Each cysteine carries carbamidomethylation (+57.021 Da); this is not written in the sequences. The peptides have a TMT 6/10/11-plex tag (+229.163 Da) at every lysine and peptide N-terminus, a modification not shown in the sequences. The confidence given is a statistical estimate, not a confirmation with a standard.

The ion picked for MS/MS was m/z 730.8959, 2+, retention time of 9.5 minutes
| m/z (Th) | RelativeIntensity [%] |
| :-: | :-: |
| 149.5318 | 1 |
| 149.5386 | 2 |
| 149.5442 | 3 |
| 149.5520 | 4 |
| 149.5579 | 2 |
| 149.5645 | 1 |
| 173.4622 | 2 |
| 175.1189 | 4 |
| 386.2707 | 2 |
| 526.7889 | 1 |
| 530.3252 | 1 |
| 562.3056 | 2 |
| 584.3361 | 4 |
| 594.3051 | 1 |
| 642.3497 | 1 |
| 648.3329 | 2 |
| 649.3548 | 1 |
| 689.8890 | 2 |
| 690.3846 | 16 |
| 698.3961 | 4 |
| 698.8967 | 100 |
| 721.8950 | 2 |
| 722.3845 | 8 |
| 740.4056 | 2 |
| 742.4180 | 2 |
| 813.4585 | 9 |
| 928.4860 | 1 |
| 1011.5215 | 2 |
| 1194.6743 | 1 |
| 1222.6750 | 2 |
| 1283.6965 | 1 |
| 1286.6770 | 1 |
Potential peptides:
1. RM(ox)DAPASAAAVR - secure
Formula: C57[13C]4H106N19[15N]O19S
Calculated monoisotopic mass: 1459.7768 Da
Precursor error: +0.3 ppm
Matched intensity: 75%
Bond coverage: 6 of 11
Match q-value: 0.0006
Taxon: Homo sapiens
Neutral mass: 1459.777 Da
Annotation:
175.1189  y1
386.2707  b1
584.3361  b3-CH4SO
594.3051  b10(2+)
648.3329  b3
698.8967  prec-CH4SO(2+)
721.8950  prec-H2O(2+)
722.3845  prec-NH3(2+)
742.4180  y8
813.4585  y9
928.4860  y10
1011.5215  y11-CH4SO
1222.6750  b11-CH4SO
1286.6770  b11

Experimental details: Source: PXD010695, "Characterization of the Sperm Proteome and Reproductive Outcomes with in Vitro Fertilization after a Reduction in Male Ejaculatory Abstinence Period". The biological material was derived from Homo sapiens. Experimental condition: material: sperm from semen; clinical group: normal. Digestion protease: trypsin. Note that the data were acquired on Orbitrap Fusion with HCD fragmentation.